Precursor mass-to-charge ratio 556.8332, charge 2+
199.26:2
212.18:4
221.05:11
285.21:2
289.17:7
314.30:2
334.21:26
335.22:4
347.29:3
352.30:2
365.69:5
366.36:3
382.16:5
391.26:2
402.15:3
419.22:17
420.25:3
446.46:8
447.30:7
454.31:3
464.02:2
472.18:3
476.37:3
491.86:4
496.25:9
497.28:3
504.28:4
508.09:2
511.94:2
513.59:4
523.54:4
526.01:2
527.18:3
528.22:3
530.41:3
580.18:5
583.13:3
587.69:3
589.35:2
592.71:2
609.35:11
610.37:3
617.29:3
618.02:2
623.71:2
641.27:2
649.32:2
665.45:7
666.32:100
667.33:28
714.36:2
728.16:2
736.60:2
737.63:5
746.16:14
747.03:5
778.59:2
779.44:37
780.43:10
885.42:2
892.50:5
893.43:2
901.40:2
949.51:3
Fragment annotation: 212.18 y2 +GK[+8.0142], 382.16 y4 +GI, 496.25 y5 +N, 609.35 y6 +L, 666.32 y7 +G, 779.44 y8 +I, 892.50 y9 +L, 949.51 y10 +G, 221.05 b2 +YG, 334.21 b3 +L, 504.28 b5 +IG, 617.29 b6 +L, 901.40 b9 +NGI, 649.32 y7-NH3, 714.36 b7-NH3, 419.22 a4, 497.28 y5 isotope, 610.37 y6 isotope, 667.33 y7 isotope, 780.43 y8 isotope, 893.43 y9 isotope
Candidate: YGLIGLNGIGK[+8.0142], probability 99%
Chemical formula: C45[13C]6H85N11[15N]2O14
Monoisotopic mass: 1111.6481 Da
Precursor error: +3.4 ppm
Share of listed intensity explained: 65%
Backbone bonds with an ion: 8 of 10
From protein: ATP-binding cassette sub-family F member 2 (ABCF2, Q9UG63)
Residues: 114-124
Organism: Homo sapiens
Precursor neutral mass: 1111.652 Da

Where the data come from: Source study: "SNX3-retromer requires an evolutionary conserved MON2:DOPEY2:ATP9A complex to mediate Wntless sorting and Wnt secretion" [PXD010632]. Sample: Homo sapiens. Sample details: strain: RPE-1; material: cell lysate; extract: GFP nanotrap immunoprecipitation; silac channels: GFP (light), GFP-SNX3 (medium), GFP-SNX12 (heavy). Enzymatic digestion was performed using trypsin. Note that the data were acquired on LTQ Orbitrap Velos with CID fragmentation. Fragments were measured at unit resolution, so match them within 0.5 m/z.